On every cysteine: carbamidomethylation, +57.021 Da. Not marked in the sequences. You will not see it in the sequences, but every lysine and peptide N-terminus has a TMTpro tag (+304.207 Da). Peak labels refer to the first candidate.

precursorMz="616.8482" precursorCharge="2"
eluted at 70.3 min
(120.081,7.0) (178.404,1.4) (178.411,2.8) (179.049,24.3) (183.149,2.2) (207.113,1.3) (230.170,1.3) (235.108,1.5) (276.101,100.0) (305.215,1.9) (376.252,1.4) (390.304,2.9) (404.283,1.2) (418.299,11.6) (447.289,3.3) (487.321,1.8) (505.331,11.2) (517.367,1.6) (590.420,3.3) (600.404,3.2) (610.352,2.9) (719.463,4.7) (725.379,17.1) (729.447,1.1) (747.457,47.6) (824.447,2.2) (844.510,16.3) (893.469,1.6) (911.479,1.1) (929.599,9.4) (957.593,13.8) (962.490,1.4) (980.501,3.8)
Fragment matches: 179.049 -> y1, 276.101 -> y2, 418.299 -> b1, 505.331 -> b2, 747.457 -> b4, 844.510 -> b5, 957.593 -> b6, 487.321 -> b2-H2O, 600.404 -> b3-H2O, 729.447 -> b4-H2O, 390.304 -> a1, 590.420 -> a3, 719.463 -> a4, 929.599 -> a6, 305.215 -> tag ion
Hits:
  LSLEPLPC, 0.99
PTMs: only the fixed ones; Chemical formula: C49[13C]7H94N10[15N]2O16S; Monoisotopic mass: 1231.6807 Da; Explained intensity: 82%; Cleavages seen: 6 of 7; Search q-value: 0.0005; Protein: NudC domain-containing protein 1 (NUDCD1, Q96RS6); Location: 25-32; Taxon: Homo sapiens; Peptide ends: one end was not made by the enzyme; Order taken from the database: L3-E4

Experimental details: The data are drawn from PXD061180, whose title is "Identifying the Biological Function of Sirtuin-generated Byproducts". The sample material stems from Homo sapiens. Recorded for this sample: strain: HCT116; material: cell lysate; extract: soluble fraction after 48-58 °C heat gradient; multiplexed treatments: water control, O-acetyl-ADP-ribose, ADP-ribose, nicotinamide, NAD, AMP (1 mM each). Proteins were proteolysed with trypsin. Instrument used: Orbitrap Fusion Lumos. Fragmentation used: HCD.